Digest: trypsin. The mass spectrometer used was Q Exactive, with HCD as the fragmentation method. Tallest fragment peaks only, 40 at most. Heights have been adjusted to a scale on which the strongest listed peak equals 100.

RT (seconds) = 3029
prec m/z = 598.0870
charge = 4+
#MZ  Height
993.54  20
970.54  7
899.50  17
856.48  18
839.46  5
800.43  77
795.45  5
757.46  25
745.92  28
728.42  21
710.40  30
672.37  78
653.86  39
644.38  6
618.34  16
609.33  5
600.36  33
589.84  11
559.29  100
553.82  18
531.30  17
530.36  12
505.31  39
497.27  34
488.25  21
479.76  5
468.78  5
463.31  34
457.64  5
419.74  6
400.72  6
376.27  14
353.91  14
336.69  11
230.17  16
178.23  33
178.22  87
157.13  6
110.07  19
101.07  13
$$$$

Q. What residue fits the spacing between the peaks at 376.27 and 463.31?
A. They sit 87.04 apart, and that matches serine (S) (residue mass 87.03).

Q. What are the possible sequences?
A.
1. [TMT6plex]-EEAIQVAIAELHQQHSK[TMT6plex] - 99%

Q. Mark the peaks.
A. 559.29 -> b3, 672.37 -> b4, 800.43 -> b5, 653.86 -> y9++, 463.31 -> y2, 497.27 -> y6++, 600.36 -> y3, 710.40 -> y10++, 745.92 -> y11++, 488.25 -> b2, 728.42 -> y4, 993.54 -> y6, 110.07 -> imm H, 856.48 -> y5, 553.82 -> y7++, 899.50 -> b6, 531.30 -> a3, 618.34 -> y8++, 230.17 -> tag ion, 376.27 -> y1, 101.07 -> imm Q, 970.54 -> b7, 419.74 -> y5-H2O++, 644.38 -> a4, 795.45 -> y12++, 839.46 -> y5-NH3, 609.33 -> y8-H2O++

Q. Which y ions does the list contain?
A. y1, y2, y3, y4, y5, y6, y7, y8, y9, y10, y11 and y12.

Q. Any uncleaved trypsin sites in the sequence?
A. No missed cleavages.

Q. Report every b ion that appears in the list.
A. b2, b3, b4, b5, b6 and b7.